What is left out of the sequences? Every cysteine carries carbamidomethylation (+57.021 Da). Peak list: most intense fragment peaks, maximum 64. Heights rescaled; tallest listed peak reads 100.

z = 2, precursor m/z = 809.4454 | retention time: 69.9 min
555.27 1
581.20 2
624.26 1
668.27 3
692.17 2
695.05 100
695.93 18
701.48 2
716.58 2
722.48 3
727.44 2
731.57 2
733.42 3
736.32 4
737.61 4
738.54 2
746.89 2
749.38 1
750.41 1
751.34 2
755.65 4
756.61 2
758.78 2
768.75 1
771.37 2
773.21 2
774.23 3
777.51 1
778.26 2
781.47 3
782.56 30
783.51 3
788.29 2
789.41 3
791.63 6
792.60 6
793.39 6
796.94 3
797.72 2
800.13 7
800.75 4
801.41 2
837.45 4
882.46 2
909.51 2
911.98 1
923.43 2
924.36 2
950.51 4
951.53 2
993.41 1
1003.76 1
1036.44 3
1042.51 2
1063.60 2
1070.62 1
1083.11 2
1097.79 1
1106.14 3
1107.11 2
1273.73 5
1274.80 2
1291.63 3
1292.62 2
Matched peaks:
- 736.32: y7
- 837.45: y8 +T
- 950.51: y9 +L
- 1063.60: y10 +I
- 1273.73: y12 +PI
- 701.48: y13²⁺ +Q
- 668.27: b6
- 781.47: b7 +L
- 951.53: y9+i
- 1274.80: y12+i
Top hit: TDQPIILTGFSALNK
Confidence: highly likely
Precursor error: -0.7 ppm
Bond coverage: 6 of 14

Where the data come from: Proteins were digested with trypsin. The fragmentation method was CID. Expect fragment mass errors of up to 0.5 m/z.